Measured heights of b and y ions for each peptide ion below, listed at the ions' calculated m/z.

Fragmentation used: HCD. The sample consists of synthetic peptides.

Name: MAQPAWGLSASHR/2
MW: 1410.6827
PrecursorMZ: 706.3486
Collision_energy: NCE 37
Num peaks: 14
175.12 60 y1
203.08 14 b2
331.14 10 b3
399.21 3 y3
457.24 3 y8^2+
470.25 4 y4
541.28 8 y10^2+
557.28 23 y5
670.36 13 y6
727.38 56 y7
913.46 42 y8
984.50 22 y9
1081.55 100 y10
1209.61 4 y11

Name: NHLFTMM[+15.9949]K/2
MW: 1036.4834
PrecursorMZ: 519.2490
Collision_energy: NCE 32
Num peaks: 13
147.11 18 y1
252.11 100 b2
294.15 21 y2
365.19 36 b3
425.19 10 y3
462.23 28 y7^2+
512.26 8 b4
526.24 14 y4
613.31 13 b5
673.30 32 y5
744.35 8 b6
786.39 31 y6
891.39 2 b7

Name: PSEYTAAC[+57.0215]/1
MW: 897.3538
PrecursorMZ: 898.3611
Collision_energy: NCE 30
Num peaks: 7
179.05 36 y1
185.09 37 b2
250.09 42 y2
314.13 100 b3
477.20 68 b4
649.28 45 b6
720.32 24 b7

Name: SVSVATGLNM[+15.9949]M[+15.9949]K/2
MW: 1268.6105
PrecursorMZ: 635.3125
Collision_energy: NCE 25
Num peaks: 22
147.11 5 y1
187.11 100 b2
274.14 48 b3
294.15 7 y2
373.21 19 b4
413.69 9 y7^2+
441.18 10 y3
444.25 19 b5
449.21 24 y8^2+
498.75 9 y9^2+
542.26 38 y10^2+
545.29 7 b6
555.23 32 y4
591.80 1 y11^2+
602.31 2 b7
668.31 16 y5
715.40 2 b8
725.33 71 y6
826.38 86 y7
897.42 98 y8
996.49 16 y9
1083.52 47 y10

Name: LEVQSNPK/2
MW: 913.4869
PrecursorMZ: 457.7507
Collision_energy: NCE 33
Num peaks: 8
147.11 100 y1
243.13 53 b2
244.17 52 y2
358.21 15 y3
445.24 28 y4
573.30 35 y5
672.37 87 y6
801.41 28 y7

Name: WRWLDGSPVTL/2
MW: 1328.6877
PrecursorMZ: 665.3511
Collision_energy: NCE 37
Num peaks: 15
132.10 23 y1
233.15 89 y2
343.19 12 b2
379.19 2 b5^2+
429.27 8 y4
451.22 4 b7^2+
499.75 6 b8^2+
529.27 6 b3
642.35 8 b4
757.38 73 b5
814.40 16 b6
901.43 100 b7
998.48 8 b8
1097.55 31 b9
1198.60 4 b10

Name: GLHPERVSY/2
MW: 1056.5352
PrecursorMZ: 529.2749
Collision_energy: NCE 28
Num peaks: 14
171.11 1 b2
182.08 4 y1
269.11 3 y2
308.17 79 b3
345.69 3 b6^2+
375.69 5 y6^2+
395.22 3 b7^2+
438.74 7 b8^2+
444.22 95 y7^2+
500.76 1 y8^2+
524.28 2 y4
653.33 2 y5
750.38 100 y6
887.44 4 y7